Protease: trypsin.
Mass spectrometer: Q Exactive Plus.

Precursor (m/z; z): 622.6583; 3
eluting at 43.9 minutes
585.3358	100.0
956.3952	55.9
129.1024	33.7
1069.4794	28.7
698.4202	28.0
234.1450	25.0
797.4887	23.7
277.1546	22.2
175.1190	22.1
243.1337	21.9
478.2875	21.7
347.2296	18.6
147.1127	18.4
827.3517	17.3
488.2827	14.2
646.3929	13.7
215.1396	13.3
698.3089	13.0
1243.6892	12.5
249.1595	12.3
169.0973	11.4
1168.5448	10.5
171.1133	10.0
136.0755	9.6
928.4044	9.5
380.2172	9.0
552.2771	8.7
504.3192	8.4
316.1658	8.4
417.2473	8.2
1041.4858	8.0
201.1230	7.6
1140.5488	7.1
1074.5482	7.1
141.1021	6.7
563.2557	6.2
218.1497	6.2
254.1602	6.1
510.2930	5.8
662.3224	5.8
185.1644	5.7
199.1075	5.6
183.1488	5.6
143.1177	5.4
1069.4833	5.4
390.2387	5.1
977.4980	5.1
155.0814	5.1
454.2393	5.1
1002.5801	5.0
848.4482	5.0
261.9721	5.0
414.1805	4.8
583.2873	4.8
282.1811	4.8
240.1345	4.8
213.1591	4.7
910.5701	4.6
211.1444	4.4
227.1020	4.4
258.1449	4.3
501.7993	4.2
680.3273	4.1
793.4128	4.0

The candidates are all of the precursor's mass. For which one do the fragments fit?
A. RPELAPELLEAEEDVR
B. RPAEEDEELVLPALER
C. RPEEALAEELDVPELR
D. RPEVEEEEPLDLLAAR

B, i.e. RPAEEDEELVLPALER. b and y ions matched in the spectrum: 4 for A, 16 for B, 4 for C and 2 for D.

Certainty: 0.99
Annotation: 175.12 is y1, 417.25 is y3, 488.28 is y4, 585.34 is y5, 698.42 is y6, 797.49 is y7, 910.57 is y8, 254.16 is b2, 454.24 is b4, 583.29 is b5, 698.31 is b6, 827.35 is b7, 414.18 is b7^2+, 956.40 is b8, 1069.48 is b9, 1168.54 is b10, 390.24 is y7-H2O^2+, 928.40 is a8, 1041.49 is a9, 1140.55 is a10, 141.10 is int(PA-CO), 169.10 is int(PA), 183.15 is int(LP-CO), 185.16 is int(LV-CO), 211.14 is int(LP), 213.16 is int(LV), 215.14 is int(EL-CO), 243.13 is int(EL), 282.18 is int(LPA)